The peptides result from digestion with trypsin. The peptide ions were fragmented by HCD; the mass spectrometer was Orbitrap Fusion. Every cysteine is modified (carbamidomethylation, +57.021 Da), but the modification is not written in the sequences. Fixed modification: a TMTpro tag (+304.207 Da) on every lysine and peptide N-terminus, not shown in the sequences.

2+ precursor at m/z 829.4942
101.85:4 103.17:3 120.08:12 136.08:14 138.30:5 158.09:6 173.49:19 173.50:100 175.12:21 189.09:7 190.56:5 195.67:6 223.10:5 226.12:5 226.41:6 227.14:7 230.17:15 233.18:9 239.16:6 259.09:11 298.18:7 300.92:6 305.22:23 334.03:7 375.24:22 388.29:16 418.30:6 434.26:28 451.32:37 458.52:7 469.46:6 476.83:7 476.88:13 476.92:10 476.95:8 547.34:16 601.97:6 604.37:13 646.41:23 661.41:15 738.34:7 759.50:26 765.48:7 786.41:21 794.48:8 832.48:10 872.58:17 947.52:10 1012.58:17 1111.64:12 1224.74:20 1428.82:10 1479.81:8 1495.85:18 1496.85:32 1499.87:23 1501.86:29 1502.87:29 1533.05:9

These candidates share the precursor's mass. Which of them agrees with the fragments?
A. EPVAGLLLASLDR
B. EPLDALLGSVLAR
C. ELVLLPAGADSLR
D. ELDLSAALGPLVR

(C)
Count of matched b and y ions: 3 for A, 3 for B, 11 for C and 5 for D.

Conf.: 0.99
Interpreted peaks: 175.12 -> y1 +R, 375.24 -> y3 +SL, 786.41 -> y8, 1012.58 -> y10 +LL, 1111.64 -> y11 +V, 1224.74 -> y12 +L, 434.26 -> b1 +E, 547.34 -> b2 +L, 646.41 -> b3 +V, 759.50 -> b4 +L, 872.58 -> b5 +L, 158.09 -> y1-NH3, 604.37 -> y12-NH3^2, 226.12 -> int PAG, 305.22 -> intact tag